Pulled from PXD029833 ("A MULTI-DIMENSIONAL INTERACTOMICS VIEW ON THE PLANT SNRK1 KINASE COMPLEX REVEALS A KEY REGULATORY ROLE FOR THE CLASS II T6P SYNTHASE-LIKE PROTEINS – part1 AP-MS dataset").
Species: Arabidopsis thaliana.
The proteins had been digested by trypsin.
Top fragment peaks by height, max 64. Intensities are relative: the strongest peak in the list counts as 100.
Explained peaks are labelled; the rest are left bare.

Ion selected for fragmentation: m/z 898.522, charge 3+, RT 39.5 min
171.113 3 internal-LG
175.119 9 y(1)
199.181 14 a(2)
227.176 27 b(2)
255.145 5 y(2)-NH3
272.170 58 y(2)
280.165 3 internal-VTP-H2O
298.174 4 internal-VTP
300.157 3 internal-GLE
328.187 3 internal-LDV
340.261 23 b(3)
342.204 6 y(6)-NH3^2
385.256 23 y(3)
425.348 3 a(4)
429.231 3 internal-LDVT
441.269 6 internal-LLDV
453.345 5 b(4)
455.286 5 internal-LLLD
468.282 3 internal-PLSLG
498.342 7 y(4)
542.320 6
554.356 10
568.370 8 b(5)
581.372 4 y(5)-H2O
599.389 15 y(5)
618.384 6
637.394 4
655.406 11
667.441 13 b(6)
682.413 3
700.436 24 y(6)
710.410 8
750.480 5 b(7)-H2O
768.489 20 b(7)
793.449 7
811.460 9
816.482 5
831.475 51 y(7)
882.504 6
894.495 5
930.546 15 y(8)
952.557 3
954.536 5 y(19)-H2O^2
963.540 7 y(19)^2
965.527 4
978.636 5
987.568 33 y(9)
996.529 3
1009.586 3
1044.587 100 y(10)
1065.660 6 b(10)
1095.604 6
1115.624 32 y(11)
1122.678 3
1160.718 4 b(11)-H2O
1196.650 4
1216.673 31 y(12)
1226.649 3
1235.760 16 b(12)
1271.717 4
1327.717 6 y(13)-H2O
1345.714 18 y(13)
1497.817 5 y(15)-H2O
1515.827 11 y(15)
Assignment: LLLLDVTPLSLGLETAGGVMTTLIPR (99%)
Mods: none
Molecular formula: C122H213N29O36S
Share of listed intensity explained: 84%
Backbone bonds with an ion: 22 of 25
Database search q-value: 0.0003
Protein match: Heat shock 70 kDa protein 1 (HSP70-1, P22953)
Position in protein: 397-422
Organism: Arabidopsis thaliana
Measured neutral mass: 2692.544 Da
Residues the ladder does not order: P8-S10